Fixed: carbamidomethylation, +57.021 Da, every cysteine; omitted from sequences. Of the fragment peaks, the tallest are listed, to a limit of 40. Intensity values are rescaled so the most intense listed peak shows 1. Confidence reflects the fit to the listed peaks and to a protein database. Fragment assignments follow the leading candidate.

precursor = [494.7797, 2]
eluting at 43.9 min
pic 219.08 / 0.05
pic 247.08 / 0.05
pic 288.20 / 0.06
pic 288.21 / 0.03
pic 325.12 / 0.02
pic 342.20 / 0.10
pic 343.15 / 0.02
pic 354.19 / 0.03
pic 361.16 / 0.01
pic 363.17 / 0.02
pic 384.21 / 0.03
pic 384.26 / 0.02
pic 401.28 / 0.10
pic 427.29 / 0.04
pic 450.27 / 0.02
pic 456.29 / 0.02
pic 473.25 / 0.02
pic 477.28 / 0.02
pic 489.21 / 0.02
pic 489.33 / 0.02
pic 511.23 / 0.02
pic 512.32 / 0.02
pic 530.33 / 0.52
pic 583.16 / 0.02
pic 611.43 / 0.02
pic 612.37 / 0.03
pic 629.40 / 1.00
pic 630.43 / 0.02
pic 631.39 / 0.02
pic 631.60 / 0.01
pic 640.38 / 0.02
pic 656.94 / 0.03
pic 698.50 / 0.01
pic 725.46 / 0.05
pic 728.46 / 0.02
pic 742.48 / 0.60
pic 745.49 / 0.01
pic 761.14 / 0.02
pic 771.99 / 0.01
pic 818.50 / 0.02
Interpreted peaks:
| m/z | ion |
|---|---|
| 288.21 | y2 |
| 401.28 | y3 |
| 530.33 | y4 |
| 629.40 | y5 |
| 742.48 | y6 |
| 247.08 | b2 |
| 384.26 | y3-NH3 |
| 512.32 | y4-H2O |
| 612.37 | y5-NH3 |
| 725.46 | y6-NH3 |
| 219.08 | a2 |
| 342.20 | LVE internal |
| 473.25 | MLVE internal |
Leading candidate: DMLVELLR
Match confidence: 0.99
Molecular formula: C43H77N11O13S
Monoisotopic mass: 987.5423 Da
Precursor error: +2.6 ppm
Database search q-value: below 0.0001
Source protein: Arsenate reductase (BruAb1_0995, Q57DD9)
Species: Brucella abortus

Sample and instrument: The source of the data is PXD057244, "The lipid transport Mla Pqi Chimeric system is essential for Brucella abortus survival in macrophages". Species of origin: Brucella abortus. Recorded for this sample: material: cell lysate; extract: Strep-tag affinity pull-down of MpcA (MagStrep XT beads). Enzyme used for proteolysis: trypsin. The spectra were recorded on timsTOF Pro.